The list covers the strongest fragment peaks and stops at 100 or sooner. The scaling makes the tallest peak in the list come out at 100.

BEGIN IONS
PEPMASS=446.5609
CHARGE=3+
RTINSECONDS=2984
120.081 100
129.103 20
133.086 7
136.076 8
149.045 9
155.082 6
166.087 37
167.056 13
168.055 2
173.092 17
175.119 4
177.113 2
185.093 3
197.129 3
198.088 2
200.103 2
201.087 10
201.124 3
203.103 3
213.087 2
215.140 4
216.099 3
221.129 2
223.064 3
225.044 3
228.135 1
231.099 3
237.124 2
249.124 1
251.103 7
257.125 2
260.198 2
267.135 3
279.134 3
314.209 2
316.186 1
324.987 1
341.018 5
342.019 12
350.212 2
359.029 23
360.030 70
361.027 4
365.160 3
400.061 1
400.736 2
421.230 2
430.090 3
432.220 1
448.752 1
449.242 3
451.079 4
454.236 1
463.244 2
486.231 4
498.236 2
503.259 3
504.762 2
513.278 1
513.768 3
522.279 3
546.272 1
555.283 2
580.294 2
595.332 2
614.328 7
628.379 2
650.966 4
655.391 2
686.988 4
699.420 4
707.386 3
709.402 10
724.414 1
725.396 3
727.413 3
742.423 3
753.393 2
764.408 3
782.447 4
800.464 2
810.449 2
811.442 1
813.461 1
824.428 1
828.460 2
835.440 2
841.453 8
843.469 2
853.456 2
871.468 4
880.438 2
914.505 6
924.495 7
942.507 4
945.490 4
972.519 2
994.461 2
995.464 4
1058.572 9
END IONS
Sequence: AEERKLNTETF (high, 99%)
Formula: C57H92N16O21
Calculated mass: 1336.6623 Da
Measured neutral mass: 1336.661 Da
Assigned peaks:
Imm-F: 120.081
y1: 166.087
a2: 173.092
b2: 201.087
y2-H2O: 249.124
y2: 267.135
b7(2+): 421.230
b8-NH3(2+): 463.244
b4: 486.231
b5: 614.328
a6: 699.420
b6-H2O: 709.402
b6: 727.413
a7: 813.461
b7-NH3: 824.428
b7: 841.453
a8: 914.505
b8-H2O: 924.495
b8: 942.507

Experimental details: The sample analysed here came from Homo sapiens. Experimental condition: material: lung tumor tissue; clinical group: non-small cell lung carcinoma; extract: MHC class I immunoprecipitation (W6/32), eluted peptides. No protease step here; the peptides were measured undigested. Instrument = orbitrap.